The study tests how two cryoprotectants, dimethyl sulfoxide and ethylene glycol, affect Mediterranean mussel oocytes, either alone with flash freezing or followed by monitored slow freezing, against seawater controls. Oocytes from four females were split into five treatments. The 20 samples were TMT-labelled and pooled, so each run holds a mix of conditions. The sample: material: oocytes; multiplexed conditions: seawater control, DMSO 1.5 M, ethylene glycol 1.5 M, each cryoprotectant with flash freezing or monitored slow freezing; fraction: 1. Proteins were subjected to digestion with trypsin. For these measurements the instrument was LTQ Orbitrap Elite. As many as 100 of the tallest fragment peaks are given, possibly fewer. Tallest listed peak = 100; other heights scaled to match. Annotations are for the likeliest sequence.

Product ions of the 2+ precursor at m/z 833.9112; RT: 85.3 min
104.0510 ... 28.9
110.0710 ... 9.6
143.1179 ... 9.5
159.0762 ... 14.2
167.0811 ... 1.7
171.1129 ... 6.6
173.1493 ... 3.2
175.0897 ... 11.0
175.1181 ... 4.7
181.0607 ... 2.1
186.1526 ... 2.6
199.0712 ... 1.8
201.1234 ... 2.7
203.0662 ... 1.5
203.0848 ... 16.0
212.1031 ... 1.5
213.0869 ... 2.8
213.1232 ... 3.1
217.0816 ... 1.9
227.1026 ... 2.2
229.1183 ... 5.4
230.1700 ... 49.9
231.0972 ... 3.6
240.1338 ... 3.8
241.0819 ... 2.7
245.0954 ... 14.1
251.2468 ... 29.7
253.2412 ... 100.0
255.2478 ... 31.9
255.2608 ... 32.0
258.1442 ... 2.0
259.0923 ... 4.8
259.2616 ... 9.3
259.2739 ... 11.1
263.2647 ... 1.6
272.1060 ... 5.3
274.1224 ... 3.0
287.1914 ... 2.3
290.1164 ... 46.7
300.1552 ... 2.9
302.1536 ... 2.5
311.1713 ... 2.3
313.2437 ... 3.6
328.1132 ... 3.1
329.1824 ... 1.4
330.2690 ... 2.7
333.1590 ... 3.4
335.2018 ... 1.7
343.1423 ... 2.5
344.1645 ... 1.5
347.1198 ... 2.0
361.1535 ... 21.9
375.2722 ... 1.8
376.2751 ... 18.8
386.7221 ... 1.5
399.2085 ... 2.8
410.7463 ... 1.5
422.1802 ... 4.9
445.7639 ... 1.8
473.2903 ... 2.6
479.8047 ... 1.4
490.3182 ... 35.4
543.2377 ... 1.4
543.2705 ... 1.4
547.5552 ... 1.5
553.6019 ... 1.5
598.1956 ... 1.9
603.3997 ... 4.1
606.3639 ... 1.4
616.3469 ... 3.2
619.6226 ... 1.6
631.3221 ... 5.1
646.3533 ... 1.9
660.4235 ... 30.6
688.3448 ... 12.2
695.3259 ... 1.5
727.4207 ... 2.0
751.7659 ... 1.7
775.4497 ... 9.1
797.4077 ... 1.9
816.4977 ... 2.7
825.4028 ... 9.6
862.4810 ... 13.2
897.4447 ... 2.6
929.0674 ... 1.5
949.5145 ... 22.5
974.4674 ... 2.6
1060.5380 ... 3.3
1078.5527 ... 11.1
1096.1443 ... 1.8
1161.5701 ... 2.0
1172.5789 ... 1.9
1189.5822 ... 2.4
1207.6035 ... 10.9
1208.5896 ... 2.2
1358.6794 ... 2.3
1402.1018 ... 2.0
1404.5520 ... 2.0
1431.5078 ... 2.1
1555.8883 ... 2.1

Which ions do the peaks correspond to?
{"y1 +K(tmt)": 376.2751, "y2 +N": 490.3182, "y3 +I": 603.3997, "y4 +G": 660.4235, "y5 +D": 775.4497, "y6 +S": 862.4810, "y7 +S": 949.5145, "y8 +E": 1078.5527, "y9 +E": 1207.6035, "b2 +SA": 159.0762, "b3 +M": 290.1164, "b4 +A": 361.1535, "y2-NH3": 473.2903, "y8-H2O": 1060.5380, "y9-H2O": 1189.5822, "b3-H2O": 272.1060, "b4-H2O": 343.1423, "a4": 333.1590, "precursor-NH3²⁺": 825.4028, "AMA internal": 274.1224, "AVE internal": 300.1552, "MAV internal": 302.1536, "SSDG internal": 347.1198, "imm(M)": 104.0510, "intact tag": 230.1700}

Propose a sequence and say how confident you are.
1. SAMAVEESSDGINK(tmt) [very high, 99%]

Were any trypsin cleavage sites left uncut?
The peptide contains none.

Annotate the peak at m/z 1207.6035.
It is y9 at m/z 1207.6035: the last 9 residues (EESSDGINK), charge 1+.